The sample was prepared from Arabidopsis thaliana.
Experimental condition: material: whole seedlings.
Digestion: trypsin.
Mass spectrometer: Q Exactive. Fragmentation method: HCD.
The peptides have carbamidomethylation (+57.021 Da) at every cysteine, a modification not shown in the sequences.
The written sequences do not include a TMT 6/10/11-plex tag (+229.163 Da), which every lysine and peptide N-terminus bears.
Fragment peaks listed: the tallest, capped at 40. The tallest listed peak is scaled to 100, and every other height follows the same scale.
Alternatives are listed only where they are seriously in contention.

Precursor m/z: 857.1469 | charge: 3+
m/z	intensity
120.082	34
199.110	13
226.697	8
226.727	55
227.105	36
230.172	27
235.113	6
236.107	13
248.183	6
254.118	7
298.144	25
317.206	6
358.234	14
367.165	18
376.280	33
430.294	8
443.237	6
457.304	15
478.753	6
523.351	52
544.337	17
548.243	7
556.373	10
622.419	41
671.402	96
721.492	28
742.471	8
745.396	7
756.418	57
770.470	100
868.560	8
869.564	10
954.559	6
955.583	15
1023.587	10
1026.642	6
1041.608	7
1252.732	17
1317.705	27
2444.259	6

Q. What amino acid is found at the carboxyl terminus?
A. That is lysine (K).

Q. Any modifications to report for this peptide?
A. No, none.

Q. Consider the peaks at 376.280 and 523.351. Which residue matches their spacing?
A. The two peaks differ by 147.071; this matches phenylalanine (F), residue mass 147.068.

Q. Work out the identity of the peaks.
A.
mz,ion
376.280,y1
523.351,y2
622.419,y3
721.492,y4
868.560,y5
1026.642,y7
1252.732,y9
358.234,b1
457.304,b2
556.373,b3
671.402,b4
770.470,b5
954.559,b7
1317.705,b10
756.418,y11-NH3++
1023.587,b8-H2O
742.471,a5
199.110,int EP-CO
227.105,int EP
235.113,int SF
298.144,int PEA
548.243,int PSSFE
120.082,F immonium
230.172,tag ion

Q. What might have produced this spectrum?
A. QVVDVPSSFEPEASFVVFK
Confidence: 0.99

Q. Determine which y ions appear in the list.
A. y1, y2, y3, y4, y5, y7 and y9.